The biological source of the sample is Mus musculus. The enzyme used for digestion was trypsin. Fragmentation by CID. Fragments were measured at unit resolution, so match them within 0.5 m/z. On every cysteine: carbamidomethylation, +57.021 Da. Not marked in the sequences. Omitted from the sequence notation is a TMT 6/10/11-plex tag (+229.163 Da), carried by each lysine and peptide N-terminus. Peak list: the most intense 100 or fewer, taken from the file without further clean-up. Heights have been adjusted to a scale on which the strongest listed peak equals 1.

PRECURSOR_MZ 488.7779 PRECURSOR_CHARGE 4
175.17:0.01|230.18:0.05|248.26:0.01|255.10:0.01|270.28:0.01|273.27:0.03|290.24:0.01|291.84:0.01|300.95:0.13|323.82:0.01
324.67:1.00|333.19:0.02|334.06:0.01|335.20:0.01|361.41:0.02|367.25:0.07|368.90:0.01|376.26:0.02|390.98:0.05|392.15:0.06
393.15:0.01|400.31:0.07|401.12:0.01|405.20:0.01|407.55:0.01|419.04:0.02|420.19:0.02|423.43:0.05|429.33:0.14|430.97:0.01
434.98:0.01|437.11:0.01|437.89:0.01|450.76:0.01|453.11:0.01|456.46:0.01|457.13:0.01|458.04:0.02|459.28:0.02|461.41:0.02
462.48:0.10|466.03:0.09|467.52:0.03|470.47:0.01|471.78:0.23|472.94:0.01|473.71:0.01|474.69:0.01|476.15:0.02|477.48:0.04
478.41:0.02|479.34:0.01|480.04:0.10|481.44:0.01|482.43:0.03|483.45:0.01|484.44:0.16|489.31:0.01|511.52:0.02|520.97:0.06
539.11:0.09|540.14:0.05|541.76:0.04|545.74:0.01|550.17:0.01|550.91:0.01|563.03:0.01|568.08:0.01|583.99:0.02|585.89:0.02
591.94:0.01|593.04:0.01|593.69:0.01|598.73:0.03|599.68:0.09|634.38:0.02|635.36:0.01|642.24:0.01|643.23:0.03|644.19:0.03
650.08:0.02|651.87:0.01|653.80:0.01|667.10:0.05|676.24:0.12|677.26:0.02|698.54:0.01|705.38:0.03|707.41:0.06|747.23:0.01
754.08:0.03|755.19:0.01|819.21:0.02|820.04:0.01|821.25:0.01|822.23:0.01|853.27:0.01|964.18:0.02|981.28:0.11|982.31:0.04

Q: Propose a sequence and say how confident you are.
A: RKLDQVSQFGCR
Assignment confidence: firm, 99%

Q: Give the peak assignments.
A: y3 at 392.15; y4 at 539.11; y5 at 667.10; y6 at 754.08; y8 at 981.28; b4^3 at 324.67; b6^2 at 599.68; b7^2 at 643.23; b8^2 at 707.41; b7-H2O^2 at 634.38; b8-H2O^3 at 466.03; precursor-H2O^4 at 484.44; y3+i at 393.15; y6+i at 755.19; y8+i at 982.31

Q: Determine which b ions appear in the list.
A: b4, b6, b7 and b8.

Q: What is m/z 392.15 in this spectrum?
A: m/z 392.15: y3, the last 3 residues (GCR), charge 1+.

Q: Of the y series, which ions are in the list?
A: y3, y4, y5, y6 and y8.

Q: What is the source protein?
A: Protein O-GlcNAcase (Oga, Q9EQQ9), residues 156 to 167.